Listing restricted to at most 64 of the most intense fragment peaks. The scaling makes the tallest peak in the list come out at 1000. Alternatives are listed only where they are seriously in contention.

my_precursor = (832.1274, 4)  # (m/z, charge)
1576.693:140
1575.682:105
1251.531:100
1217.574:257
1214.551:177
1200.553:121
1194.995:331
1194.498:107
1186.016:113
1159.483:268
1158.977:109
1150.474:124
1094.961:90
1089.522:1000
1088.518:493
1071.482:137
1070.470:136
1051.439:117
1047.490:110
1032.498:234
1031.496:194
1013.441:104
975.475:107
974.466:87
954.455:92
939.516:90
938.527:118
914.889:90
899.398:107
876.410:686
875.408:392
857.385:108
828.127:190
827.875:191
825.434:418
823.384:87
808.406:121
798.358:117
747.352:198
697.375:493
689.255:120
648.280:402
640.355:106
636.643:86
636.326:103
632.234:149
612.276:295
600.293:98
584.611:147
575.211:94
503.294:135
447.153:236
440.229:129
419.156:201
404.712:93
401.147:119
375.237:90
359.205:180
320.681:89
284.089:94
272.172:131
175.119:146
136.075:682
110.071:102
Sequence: RPADGDWTGGGYGEGVHDSEGSEALQGHQSLR - fairly high, 90%
Modified residues: none; Calculated monoisotopic mass: 3324.4780 Da; Backbone bonds with an ion: 15 of 31; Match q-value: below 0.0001; Protein match: GYF domain-containing protein (TGME49_298610, A0A125YK80); Position in protein: 405-436; Protein's organism: Toxoplasma gondii; Order taken from the database: R1-D4, G5-D6, Y12-V16, H17-E23, S30-L31
Assignments:
- 110.07: Imm-H
- 136.08: Imm-Y
- 175.12: y1
- 320.68: y5^2
- 375.24: y3
- 404.71: y7-NH3^2
- 440.23: b4
- 503.29: y4
- 612.28: b6
- 640.36: y5
- 697.38: y6
- 798.36: b7
- 808.41: y7-NH3
- 825.43: y7
- 827.88: parent-NH3^4
- 828.13: parent-NH3^4 M+1
- 899.40: b8
- 938.53: y8
- 1013.44: b10
- 1070.47: b11
- 1071.48: b11 M+1
- 1150.47: b23-NH3^2
- 1158.98: b23^2
- 1159.48: b23^2 M+1
- 1194.50: b24^2
- 1575.68: b16
- 1576.69: y31-NH3^2

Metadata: Sampled organism(s): Toxoplasma gondii ME49. Recorded for this sample: strain: ME49; extract: in-gel tryptic digest. The protease here was trypsin. Instrument | Orbitrap Eclipse.